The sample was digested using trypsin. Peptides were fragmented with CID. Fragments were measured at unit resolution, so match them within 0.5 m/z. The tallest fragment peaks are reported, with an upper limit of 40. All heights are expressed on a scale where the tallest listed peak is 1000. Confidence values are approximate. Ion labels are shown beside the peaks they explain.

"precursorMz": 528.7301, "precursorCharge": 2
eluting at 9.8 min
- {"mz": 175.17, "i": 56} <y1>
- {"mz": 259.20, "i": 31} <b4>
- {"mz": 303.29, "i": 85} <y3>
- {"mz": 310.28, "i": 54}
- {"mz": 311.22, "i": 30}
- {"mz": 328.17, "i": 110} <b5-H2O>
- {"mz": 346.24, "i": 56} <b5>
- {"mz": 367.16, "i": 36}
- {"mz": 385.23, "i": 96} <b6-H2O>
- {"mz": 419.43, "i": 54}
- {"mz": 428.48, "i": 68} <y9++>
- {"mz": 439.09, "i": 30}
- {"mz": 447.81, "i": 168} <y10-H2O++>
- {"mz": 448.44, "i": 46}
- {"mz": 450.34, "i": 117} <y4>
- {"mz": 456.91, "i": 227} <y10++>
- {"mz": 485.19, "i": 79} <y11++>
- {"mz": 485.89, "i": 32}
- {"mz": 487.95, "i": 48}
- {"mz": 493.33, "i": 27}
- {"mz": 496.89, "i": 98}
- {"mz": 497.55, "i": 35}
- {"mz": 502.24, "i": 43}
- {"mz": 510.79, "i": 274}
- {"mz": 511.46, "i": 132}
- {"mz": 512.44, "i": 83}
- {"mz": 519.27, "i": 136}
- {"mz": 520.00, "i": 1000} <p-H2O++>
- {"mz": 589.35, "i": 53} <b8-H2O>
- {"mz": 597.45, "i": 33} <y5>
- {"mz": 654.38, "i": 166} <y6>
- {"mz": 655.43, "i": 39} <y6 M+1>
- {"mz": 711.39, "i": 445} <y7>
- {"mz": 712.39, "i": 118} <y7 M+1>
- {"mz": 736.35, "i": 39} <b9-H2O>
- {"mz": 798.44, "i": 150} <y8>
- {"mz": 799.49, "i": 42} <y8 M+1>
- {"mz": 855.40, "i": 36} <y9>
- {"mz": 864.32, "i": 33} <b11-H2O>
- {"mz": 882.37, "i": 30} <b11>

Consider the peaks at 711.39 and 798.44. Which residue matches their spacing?
The peaks are 87.05 apart, matching serine (S) with residue mass 87.03.

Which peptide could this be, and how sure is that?
1. SGGGSGGM[+15.9949]FGAR	99%

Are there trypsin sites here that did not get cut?
Count: 0.

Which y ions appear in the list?
y1, y3, y4, y5, y6, y7, y8, y9, y10 and y11.